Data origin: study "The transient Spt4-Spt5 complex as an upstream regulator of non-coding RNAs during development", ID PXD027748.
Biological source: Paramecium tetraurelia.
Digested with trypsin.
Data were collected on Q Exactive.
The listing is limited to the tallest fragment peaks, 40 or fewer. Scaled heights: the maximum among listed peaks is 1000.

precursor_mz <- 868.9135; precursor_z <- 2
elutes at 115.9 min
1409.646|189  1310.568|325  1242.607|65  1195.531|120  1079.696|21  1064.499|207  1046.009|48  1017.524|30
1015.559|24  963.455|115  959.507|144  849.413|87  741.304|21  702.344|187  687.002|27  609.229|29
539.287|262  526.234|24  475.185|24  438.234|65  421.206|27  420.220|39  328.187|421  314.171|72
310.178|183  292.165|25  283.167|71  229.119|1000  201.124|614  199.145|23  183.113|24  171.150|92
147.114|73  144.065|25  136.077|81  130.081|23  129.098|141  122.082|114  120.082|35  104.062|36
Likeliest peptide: DLVVDMTNFYTQYK, near certain, 99%
Modified residues: none | Error: -0.2 ppm | Bonds covered: 12 of 13 | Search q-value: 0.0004 | Measured neutral mass: 1735.812 Da | Order not fixed by the main ion series: D1-L2
Explained peaks: immonium F = 120.08 | immonium Y = 136.08 | y1 = 147.11 | internal VV-CO = 171.15 | internal VV = 199.15 | a2 = 201.12 | b2 = 229.12 | y2-H2O = 292.17 | y2 = 310.18 | internal VVD = 314.17 | b3 = 328.19 | y3-NH3 = 421.21 | y3 = 438.23 | y4 = 539.29 | y5 = 702.34 | y6 = 849.41 | y7 = 963.46 | y8 = 1064.50 | y9 = 1195.53 | y10 = 1310.57 | y11 = 1409.65